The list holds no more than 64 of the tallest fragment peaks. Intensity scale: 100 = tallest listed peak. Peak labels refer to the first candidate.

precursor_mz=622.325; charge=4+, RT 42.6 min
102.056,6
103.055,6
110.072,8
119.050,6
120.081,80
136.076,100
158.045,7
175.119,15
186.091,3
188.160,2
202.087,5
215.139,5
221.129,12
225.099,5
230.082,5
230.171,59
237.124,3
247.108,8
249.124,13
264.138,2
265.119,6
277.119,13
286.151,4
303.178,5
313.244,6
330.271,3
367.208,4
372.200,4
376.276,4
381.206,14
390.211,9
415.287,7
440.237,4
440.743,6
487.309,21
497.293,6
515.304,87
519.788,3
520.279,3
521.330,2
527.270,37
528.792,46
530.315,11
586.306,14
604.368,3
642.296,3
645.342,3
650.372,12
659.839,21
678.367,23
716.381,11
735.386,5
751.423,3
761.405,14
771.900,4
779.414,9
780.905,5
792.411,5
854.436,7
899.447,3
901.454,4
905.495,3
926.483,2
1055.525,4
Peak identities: y1 at 175.119, y2 at 303.178, y3 at 440.237, y4 at 527.270, y4^2+ at 264.138, y5 at 642.296, y7^2+ at 528.792, y8^2+ at 586.306, y9^2+ at 659.839, y10^2+ at 716.381, y11^2+ at 780.905, y12^2+ at 854.436, b2 at 515.304, b3 at 678.367, b4 at 779.414, b4^2+ at 390.211, b5 at 926.483, b6 at 1055.525, y2-NH3 at 286.151, y7-H2O^2+ at 519.788, y7-NH3^2+ at 520.279, y11-H2O^2+ at 771.900, b2-H2O at 497.293, b4-H2O at 761.405, b4-H2O^2+ at 381.206, a2 at 487.309, a3 at 650.372, a4 at 751.423, internal TF-CO at 221.129, internal SH at 225.099, internal YT-CO at 237.124, internal YT-H2O at 247.108, internal TF at 249.124, internal YT at 265.119, internal FE at 277.119, internal GK[TMT6plex] at 415.287, internal DGK[TMT6plex] at 530.315, internal DGK[TMT6plex]D at 645.342, immonium E at 102.056, immonium H at 110.072, immonium F at 120.081, immonium Y at 136.076, whole tag at 230.171
Possible identities:
1. [TMT6plex]-GK[Succinyl]YTFEIFDGK[TMT6plex]DSHQR [90%]
Mods: a TMT 6/10/11-plex tag on the N-terminus, succinylation on K2 and a TMT 6/10/11-plex tag on K11
Chemical formula: C106[13C]8H170N26[15N]2O34
Calculated mass: 2485.2643 Da
Share of listed intensity explained: 89%
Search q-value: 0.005
Species: Mus musculus
Precursor neutral mass: 2485.271 Da

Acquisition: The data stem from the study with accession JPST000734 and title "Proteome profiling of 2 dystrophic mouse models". The specimen is from Mus musculus. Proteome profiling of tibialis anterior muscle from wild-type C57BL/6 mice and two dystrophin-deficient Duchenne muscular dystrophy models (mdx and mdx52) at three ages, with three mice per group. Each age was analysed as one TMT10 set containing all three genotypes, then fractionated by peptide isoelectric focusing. Recorded for this sample: strain: C57BL/6 background; material: tibialis anterior muscle; health: mixed: healthy and Duchenne muscular dystrophy models; time: 80 weeks of age; multiplexed genotypes: wild type, mdx, mdx52 (3 mice each); fraction: IEF fraction 67. Enzymatic digestion was performed using trypsin. Tandem mass spectra were obtained on Q Exactive by means of HCD fragmentation.